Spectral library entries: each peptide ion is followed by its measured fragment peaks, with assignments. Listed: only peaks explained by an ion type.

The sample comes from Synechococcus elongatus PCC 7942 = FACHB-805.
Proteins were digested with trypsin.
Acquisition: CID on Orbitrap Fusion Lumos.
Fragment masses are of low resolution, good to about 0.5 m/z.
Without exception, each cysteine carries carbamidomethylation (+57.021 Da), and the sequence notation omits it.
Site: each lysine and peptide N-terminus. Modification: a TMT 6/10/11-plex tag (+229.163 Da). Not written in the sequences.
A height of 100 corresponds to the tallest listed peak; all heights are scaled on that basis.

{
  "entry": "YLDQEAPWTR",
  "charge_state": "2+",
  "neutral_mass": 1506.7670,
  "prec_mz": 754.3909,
  "mz": [365.3,393.2,394.3,478.4,506.4,507.4,542.4,543.4,559.3,560.4,612.4,621.4,622.4,630.4,631.4,745.6,869.5,870.4,871.4,878.5,879.5,887.5,888.5,921.6,949.5,950.5,1002.5,1003.5,1115.5,1116.6,1232.7,1233.8,1315.8,1333.7,1334.6],
  "intensity": [7.6,15.1,2.0,2.9,15.7,3.1,6.4,2.3,19.6,4.3,2.4,100.0,34.0,50.1,17.9,15.1,5.1,11.4,4.8,46.1,21.0,88.5,34.6,2.8,30.1,14.4,10.0,6.8,11.9,10.3,3.1,2.8,2.1,4.5,2.6],
  "ion": ["a1","b1","b1 isotope","a2","b2","b2 isotope","y4-NH3","y4-NH3 isotope","y4","y4 isotope","y5-H2O","b3","b3 isotope","y5","y5 isotope","prec-H2O 2+","y7-H2O","y7-NH3","y7-NH3 isotope","b5","b5 isotope","y7","y7 isotope","a6","b6","b6 isotope","y8","y8 isotope","y9","y9 isotope","b8","b8 isotope","b9-H2O","b9","b9 isotope"]
}
Probability correct: 99%